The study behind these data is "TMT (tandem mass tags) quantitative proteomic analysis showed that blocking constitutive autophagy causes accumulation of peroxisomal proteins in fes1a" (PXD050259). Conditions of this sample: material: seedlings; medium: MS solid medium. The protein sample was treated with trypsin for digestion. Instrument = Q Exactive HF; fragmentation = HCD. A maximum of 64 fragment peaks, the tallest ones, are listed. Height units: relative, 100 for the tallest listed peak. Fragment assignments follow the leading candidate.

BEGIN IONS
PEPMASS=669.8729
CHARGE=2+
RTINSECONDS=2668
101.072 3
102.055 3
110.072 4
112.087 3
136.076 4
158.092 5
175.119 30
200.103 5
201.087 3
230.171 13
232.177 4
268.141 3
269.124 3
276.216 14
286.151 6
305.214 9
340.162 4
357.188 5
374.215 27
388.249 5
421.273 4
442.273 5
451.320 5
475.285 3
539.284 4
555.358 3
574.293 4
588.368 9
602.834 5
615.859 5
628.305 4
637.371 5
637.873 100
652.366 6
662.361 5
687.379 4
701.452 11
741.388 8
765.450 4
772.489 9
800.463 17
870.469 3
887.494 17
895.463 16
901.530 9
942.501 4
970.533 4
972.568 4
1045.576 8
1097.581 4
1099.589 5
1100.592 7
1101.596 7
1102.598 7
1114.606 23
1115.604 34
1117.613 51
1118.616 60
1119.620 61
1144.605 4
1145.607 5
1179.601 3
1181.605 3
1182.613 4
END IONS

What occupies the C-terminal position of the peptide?
Arginine, symbol R.

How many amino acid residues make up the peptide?
9 amino acid residues.

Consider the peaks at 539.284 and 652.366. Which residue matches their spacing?
Here the gap is 113.082, a match for leucine or isoleucine (L/I) with its residue mass of 113.084.

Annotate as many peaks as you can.
175.119 [y1]; 374.215 [y3]; 574.293 [y5]; 687.379 [y6]; 800.463 [y7]; 887.494 [y8]; 539.284 [b2]; 652.366 [b3]; 765.450 [b4]; 158.092 [y1-NH3]; 286.151 [y2-NH3]; 357.188 [y3-NH3]; 870.469 [y8-NH3]; 475.285 [b2-CH4SO]; 588.368 [b3-CH4SO]; 701.452 [b4-CH4SO]; 772.489 [b5-CH4SO]; 901.530 [b6-CH4SO]; 972.568 [b7-CH4SO]; 637.873 [prec-CH4SO++]; 101.072 [Q immonium]; 102.055 [E immonium]; 112.087 [R-NH3 immonium]; 305.214 [cleaved tag]

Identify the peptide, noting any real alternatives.
(+304.21)-M(+15.99)SLLAEAQR
Reliability: very high, 99%

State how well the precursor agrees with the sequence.
Theoretical m/z 669.8722; mass error +1.1 ppm.

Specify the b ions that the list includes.
b2, b3 and b4.